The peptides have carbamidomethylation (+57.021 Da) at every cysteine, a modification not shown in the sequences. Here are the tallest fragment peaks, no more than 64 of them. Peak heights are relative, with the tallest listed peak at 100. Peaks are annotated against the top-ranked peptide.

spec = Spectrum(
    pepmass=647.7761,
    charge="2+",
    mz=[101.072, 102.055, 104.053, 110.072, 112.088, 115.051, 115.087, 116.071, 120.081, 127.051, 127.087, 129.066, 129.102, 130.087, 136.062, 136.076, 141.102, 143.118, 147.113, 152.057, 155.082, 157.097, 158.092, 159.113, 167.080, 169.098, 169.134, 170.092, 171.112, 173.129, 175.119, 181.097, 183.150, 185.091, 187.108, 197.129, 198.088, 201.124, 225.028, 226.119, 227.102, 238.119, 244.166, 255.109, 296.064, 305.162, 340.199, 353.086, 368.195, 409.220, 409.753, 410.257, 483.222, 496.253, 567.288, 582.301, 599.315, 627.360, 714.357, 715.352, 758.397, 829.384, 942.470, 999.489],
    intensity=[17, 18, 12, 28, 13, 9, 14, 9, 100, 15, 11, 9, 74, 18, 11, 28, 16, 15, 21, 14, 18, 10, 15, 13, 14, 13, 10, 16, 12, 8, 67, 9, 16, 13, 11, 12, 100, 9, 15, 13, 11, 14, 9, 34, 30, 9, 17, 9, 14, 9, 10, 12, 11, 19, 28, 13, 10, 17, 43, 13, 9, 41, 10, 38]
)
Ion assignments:
- 175.119: y1+
- 409.220: y3+
- 496.253: y4+
- 567.288: y5+
- 714.357: y6+
- 829.384: y7+
- 942.470: y8+
- 999.489: y9+
- 225.028: b2+
- 296.064: b3+
- 353.086: b4+
- 158.092: y1-NH3+
- 305.162: y2-NH3+
- 127.051: b2-H3PO4+
- 198.088: b3-H3PO4+
- 255.109: b4-H3PO4+
- 368.195: b5-H3PO4+
- 483.222: b6-H3PO4+
- 101.072: int(GA-CO)
- 129.066: int(GA)
- 143.118: int(GL-CO)
- 171.112: int(GL)
- 112.088: immonium R-NH3
- 120.081: immonium F
- 715.352: y6+ M+1
Candidate peptides:
  S(ph)GAGLDFASSFR | high, 99%
Molecular formula: C53H80N15O21P; Error: -1.1 ppm; Backbone bonds with an ion: 9 of 11; Measured neutral mass: 1293.538 Da; Order not fixed by the main ion series: S1-G2, S10-F11

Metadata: Sample origin: Neurospora crassa. Conditions of this sample: strain: FGSC 2489; genotype: wild type; medium: Vogel's salts, pre-grown on 2% sucrose; treatment: D-glucose; dose: 2 mM; time: 2 minute; extract: IMAC phosphopeptide enrichment. Analysis was carried out on Q Exactive.